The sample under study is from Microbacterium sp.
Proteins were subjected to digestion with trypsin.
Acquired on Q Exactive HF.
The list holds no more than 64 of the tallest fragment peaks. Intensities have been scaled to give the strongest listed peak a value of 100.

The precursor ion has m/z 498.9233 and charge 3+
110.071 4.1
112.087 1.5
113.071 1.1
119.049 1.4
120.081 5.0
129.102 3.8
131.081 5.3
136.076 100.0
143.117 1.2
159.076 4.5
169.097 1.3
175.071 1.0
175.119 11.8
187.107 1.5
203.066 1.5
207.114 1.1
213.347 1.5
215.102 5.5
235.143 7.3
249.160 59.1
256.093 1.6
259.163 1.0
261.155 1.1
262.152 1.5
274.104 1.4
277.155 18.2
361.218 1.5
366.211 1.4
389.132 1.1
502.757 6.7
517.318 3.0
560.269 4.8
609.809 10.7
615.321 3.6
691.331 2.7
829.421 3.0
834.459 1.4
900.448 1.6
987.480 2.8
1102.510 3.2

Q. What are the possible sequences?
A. {"LYVDSADVDRVSR": 0.99}

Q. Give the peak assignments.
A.
- 175.119: y1
- 262.152: y2
- 361.218: y3
- 517.318: y4
- 259.163: y4^2+
- 366.211: y6^2+
- 502.757: y9^2+
- 560.269: y10^2+
- 609.809: y11^2+
- 691.331: y12^2+
- 277.155: b2
- 615.321: y5-17
- 829.421: y7-17
- 900.448: y8-17
- 987.480: y9-17
- 1102.510: y10-17
- 249.160: a2
- 131.081: int(SA-28)
- 159.076: int(SA)
- 169.097: int(VS-18)
- 175.071: int(DS-28)
- 187.107: int(VS)
- 203.066: int(DS)
- 215.102: int(VD)
- 256.093: int(DSA-18)
- 274.104: int(DSA)
- 389.132: int(DSAD)
- 112.087: imm. R-17
- 136.076: imm. Y